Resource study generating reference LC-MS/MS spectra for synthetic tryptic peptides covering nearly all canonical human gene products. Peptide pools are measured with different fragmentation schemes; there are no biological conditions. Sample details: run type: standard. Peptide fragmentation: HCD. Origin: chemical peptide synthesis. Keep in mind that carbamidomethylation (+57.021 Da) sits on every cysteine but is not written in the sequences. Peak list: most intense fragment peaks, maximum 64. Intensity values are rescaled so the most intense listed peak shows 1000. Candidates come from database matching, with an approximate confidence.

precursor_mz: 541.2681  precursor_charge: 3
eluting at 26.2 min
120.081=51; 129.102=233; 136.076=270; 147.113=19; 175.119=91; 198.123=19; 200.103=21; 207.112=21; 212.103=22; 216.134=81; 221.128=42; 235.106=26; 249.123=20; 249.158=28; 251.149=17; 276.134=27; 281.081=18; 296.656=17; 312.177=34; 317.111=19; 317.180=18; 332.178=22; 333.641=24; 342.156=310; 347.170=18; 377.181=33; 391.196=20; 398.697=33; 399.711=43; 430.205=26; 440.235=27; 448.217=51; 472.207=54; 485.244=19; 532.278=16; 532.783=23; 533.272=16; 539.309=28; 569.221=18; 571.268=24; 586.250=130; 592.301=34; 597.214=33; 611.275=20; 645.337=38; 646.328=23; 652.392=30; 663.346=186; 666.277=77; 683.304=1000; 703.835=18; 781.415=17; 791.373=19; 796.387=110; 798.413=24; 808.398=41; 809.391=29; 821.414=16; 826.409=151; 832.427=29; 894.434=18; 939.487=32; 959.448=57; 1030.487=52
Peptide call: SKTFQAYLPNCHR
ID confidence: 98%
Modified residues: only the fixed ones
Calculated mass: 1620.7831 Da
Mass error: -0.4 ppm
Share of listed intensity explained: 80%
Bond coverage: 10 of 12
Order not shown by the fragments: S1-K2, F4-Q5
Peak identities:
y5 683.30
y5^2+ 342.16
imm Y 136.08
b6 663.35
b7 826.41
y4 586.25
y6 796.39
y1 175.12
b2 216.13
y5-NH3 666.28
y7 959.45
y3 472.21
y8 1030.49
int. TFQA 448.22
imm F 120.08
int. TF-CO 221.13
b7-H2O 808.40
b6-H2O 645.34
y2 312.18
y6^2+ 398.70
int. TFQ 377.18
b8 939.49
int. FQ 276.13
int. AY 235.11
y5-NH3^2+ 333.64
y9-NH3^2+ 571.27
a7 798.41
b6^2+ 332.18
int. PN 212.10
int. QA 200.10
int. AY-CO 207.11
int. TF 249.12
b2-H2O 198.12
int. FQA 347.17
y4-NH3 569.22
y11^2+ 703.84
b3 317.18
b5^2+ 296.66